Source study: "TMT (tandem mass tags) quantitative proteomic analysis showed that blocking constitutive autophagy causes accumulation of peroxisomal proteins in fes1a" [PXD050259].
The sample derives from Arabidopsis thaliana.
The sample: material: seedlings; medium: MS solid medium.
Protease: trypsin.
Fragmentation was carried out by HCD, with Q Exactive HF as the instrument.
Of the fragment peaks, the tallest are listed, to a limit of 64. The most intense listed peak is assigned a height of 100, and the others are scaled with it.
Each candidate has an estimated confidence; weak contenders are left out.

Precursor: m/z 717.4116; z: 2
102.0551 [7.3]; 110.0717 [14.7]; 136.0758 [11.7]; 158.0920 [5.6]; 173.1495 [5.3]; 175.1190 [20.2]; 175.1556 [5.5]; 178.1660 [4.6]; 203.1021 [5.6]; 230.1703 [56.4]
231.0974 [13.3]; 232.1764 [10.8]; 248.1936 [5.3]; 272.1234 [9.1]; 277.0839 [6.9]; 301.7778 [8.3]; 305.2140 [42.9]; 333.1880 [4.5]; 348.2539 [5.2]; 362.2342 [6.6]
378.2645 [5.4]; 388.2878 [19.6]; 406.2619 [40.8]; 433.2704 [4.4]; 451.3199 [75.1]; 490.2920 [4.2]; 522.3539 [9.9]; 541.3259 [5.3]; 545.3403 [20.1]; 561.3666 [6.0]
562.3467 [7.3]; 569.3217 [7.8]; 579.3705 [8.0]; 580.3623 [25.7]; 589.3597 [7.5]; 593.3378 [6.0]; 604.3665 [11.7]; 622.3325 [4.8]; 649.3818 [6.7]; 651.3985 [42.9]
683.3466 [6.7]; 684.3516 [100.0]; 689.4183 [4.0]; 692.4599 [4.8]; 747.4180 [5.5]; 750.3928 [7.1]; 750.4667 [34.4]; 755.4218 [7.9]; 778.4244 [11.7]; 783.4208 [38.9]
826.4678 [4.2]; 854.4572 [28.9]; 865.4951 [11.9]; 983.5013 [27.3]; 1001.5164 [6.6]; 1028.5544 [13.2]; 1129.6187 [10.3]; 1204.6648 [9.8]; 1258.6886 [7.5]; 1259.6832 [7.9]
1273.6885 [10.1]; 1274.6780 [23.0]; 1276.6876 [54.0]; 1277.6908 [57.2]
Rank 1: [TMTpro]-TYDVAEK[TMTpro]
Probability correct: 0.99
Lower-ranked matches: nothing close
Mods: a TMTpro tag on the N-terminus and a TMTpro tag on K7 | Calculated mass: 1432.8059 Da | Share of listed intensity explained: 51% | Bonds covered: 6 of 6 | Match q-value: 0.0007 | Precursor neutral mass: 1432.809 Da | Order taken from the database: none
Peaks accounted for: b3 = 684.3516 | y1 = 451.3199 | intact tag = 305.2140 | y3 = 651.3985 | b1 = 406.2619 | b4 = 783.4208 | y4 = 750.4667 | b5 = 854.4572 | b6 = 983.5013 | y2 = 580.3623 | y6 = 1028.5544 | y5 = 865.4951 | immonium Y = 136.0758 | a4 = 755.4218 | b2 = 569.3217 | y2-H2O = 562.3467 | immonium E = 102.0551 | a1 = 378.2645 | a2 = 541.3259 | a5 = 826.4678